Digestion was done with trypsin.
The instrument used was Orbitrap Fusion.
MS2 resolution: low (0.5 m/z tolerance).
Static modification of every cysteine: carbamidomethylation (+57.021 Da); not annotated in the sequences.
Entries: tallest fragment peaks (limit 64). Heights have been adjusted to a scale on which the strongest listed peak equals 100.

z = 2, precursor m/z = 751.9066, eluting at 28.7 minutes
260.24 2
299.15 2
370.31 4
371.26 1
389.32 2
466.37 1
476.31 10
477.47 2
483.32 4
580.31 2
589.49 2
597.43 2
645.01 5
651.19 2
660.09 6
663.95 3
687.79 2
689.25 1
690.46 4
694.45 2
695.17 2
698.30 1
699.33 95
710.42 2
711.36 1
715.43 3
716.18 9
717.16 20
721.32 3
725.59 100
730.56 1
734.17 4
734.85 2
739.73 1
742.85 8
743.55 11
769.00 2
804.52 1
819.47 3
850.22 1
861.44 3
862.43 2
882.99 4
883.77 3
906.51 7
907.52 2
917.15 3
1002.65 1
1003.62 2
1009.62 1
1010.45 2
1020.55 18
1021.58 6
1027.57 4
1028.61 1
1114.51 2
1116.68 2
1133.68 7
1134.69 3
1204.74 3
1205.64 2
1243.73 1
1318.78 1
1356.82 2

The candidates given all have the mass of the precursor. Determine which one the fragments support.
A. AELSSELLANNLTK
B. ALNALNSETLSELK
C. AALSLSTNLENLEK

B, that is, ALNALNSETLSELK. A count of matched b and y ions gives 6 for A, 21 for B and 4 for C.

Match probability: 0.99
Identified fragments: 260.24 y2, 299.15 b3, 370.31 b4, 476.31 y4, 477.47 y4 isotope, 483.32 b5, 660.09 y12++, 690.46 y6, 716.18 y13++, 742.85 prec-H2O++, 819.47 y7, 906.51 y8, 907.52 y8 isotope, 1020.55 y9, 1021.58 y9 isotope, 1027.57 b10, 1028.61 b10 isotope, 1114.51 b11, 1133.68 y10, 1134.69 y10 isotope, 1204.74 y11, 1205.64 y11 isotope, 1356.82 b13